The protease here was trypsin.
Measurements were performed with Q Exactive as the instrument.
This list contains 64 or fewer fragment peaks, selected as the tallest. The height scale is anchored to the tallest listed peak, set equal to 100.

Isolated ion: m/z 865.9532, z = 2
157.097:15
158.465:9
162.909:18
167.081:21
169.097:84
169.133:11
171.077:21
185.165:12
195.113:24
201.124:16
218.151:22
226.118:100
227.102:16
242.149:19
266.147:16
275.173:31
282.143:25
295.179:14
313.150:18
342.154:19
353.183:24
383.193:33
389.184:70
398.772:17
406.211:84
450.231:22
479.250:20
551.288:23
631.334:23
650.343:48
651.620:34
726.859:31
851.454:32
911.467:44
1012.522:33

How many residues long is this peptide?
A total of 16 residues.

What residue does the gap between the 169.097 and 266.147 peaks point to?
With a residue mass of 97.053, proline (P) matches the gap of 97.050.

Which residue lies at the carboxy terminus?
Lysine, symbol K.

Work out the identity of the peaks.
  169.097 b2
  201.124 y2-NH3
  218.151 y2
  266.147 b3
  275.173 y3
  282.143 int PPS
  313.150 int SPQ
  353.183 b4
  389.184 y4-NH3
  406.211 y4
  450.231 b5
  650.343 y6

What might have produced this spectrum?
APPSPQYLQVIMMGAK (confidence 0.99)